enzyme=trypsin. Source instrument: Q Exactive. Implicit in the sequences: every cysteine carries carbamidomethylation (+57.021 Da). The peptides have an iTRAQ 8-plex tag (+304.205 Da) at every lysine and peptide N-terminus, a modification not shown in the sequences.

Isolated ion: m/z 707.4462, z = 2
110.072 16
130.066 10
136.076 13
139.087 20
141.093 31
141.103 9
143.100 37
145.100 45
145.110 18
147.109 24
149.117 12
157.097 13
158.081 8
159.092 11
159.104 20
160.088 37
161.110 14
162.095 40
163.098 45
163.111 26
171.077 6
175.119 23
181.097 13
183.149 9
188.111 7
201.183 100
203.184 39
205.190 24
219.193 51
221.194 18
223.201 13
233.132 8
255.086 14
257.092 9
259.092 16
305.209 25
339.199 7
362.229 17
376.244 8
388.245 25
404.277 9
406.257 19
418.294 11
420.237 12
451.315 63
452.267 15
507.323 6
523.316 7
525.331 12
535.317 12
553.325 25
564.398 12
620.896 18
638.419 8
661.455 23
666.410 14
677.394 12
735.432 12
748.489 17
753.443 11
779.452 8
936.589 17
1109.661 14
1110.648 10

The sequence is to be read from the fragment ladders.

Charge 2+ and m/z 707.4462 put the neutral mass of the precursor at 1412.878 Da.

y ladder as read from the C-terminus, with water plus a proton (19.018) as the base:
y1 451.315: +432.297 = K(+304.21)
y2 564.398: +113.083 = L/I
y3 661.455: +97.057 = P
y4 748.489: +87.034 = S
Step from the last y ion to MH+: 665.40 = an unassigned stretch

Here is the b series, read from the N-terminus and starting from a proton (1.007):
b1 406.257: +405.250 = T with the terminal +304.21
b2 553.325: +147.068 = F
b3 666.410: +113.085 = L/I
b4 753.443: +87.033 = S
What is left from the last b ion to MH+ less water: 642.43 = an unassigned stretch

Sequence matched: TFISPIK (theoretical mass 1412.885 Da). The steps do not tell L from I, so the letters chosen there are not shown by the ladders.

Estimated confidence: secure
Annotation:
- 305.209: cleaved tag
- 406.257: b1
- 451.315: y1
- 525.331: a2
- 535.317: b2-H2O
- 553.325: b2
- 564.398: y2
- 638.419: a3
- 661.455: y3
- 666.410: b3
- 735.432: b4-H2O
- 748.489: y4
- 753.443: b4